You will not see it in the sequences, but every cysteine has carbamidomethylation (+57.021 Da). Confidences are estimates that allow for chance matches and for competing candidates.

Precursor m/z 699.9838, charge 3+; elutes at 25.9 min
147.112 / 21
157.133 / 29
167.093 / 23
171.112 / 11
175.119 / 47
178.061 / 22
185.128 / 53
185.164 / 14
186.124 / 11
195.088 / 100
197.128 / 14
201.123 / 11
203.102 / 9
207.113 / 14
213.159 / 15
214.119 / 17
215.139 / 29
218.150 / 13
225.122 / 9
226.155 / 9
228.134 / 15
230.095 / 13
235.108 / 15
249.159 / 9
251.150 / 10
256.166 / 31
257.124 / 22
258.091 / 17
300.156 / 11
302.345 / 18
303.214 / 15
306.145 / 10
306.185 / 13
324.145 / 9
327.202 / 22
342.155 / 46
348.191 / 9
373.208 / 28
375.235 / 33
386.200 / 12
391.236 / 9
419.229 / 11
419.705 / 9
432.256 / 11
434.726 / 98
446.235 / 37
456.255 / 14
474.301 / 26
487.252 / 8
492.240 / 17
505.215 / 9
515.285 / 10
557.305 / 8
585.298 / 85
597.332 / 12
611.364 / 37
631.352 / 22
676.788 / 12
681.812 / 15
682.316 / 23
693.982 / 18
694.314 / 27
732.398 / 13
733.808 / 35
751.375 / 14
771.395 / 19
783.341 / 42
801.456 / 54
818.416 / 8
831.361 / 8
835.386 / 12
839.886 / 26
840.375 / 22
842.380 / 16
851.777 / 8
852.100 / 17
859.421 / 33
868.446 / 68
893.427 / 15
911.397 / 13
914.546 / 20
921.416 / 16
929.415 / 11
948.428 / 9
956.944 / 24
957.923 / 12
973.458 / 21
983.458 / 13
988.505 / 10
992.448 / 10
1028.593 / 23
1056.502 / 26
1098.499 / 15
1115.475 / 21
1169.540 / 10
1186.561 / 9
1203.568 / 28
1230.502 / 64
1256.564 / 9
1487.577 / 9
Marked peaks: 175.12 = y1 +R, 375.24 = y3 +SL, 474.30 = y4 +V, 611.36 = y5 +H, 306.19 = y5^2+, 771.40 = y6 +C, 386.20 = y6^2+, 868.45 = y7 +P, 434.73 = y7^2+, 492.24 = y8^2+ +D, 1098.50 = y9 +D, 1169.54 = y10 +A, 1256.56 = y11 +S, 456.26 = b4, 585.30 = b5 +E, 842.38 = b7 +PC, 929.42 = b8 +S, 1115.48 = b10 +AD, 1230.50 = b11 +D, 1487.58 = b13 +PC, 911.40 = b8-18, 557.31 = a5, 693.98 = prec-18^3+, 694.31 = prec-17^3+, 300.16 = internal-GLE
ID: RGLEEPCSADDPCHVSLR, 0.99
Formula: C84H136N28O31S2; Precursor mass error: -3.4 ppm; Explained intensity: 33%; Bonds covered: 12 of 17; Neutral mass: 2096.930 Da

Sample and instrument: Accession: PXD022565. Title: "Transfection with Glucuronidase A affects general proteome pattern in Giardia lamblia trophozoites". This one is from Giardia duodenalis assemblage B. Sample details: strain: WBC6; material: trophozoites; genotype: wild type (untransfected); medium: modified TYI-S-33. Enzyme used for proteolysis: trypsin. The measurements used Q Exactive HF as the mass spectrometer and HCD for fragmentation.